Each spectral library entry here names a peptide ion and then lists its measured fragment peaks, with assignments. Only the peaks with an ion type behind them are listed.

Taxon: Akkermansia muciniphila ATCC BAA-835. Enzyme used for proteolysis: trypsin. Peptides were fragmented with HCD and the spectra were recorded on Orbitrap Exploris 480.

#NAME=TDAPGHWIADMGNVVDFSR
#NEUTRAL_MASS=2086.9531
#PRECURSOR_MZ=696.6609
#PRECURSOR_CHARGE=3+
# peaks
m/z 104.053 height 211 ann imm. M
m/z 110.071 height 316 ann imm. H
m/z 120.081 height 119 ann imm. F
m/z 159.091 height 63 ann imm. W
m/z 175.119 height 217 ann y1
m/z 189.086 height 84 ann a2
m/z 217.082 height 388 ann b2
m/z 288.117 height 102 ann b3
m/z 391.206 height 242 ann y3-H2O
m/z 409.220 height 357 ann y3
m/z 524.246 height 447 ann y4
m/z 532.740 height 71 ann b10²⁺
m/z 579.251 height 71 ann b6
m/z 591.299 height 152 ann int PGHWI
m/z 623.314 height 999 ann y5
m/z 662.339 height 103 ann int PGHWIA
m/z 722.381 height 249 ann y6
m/z 733.343 height 75 ann b14²⁺
m/z 765.338 height 133 ann b7
m/z 836.426 height 176 ann y7
m/z 876.414 height 91 ann y8-NH3
m/z 878.420 height 126 ann b8
m/z 893.450 height 332 ann y8
m/z 936.452 height 67 ann y17²⁺
m/z 949.449 height 118 ann b9
m/z 1024.484 height 100 ann y9
m/z 1064.485 height 225 ann b10
m/z 1139.515 height 76 ann y10
m/z 1195.512 height 72 ann b11
m/z 1210.529 height 85 ann y11
m/z 1252.528 height 104 ann b12
m/z 1366.578 height 91 ann b13
//
Posterior probability: 99%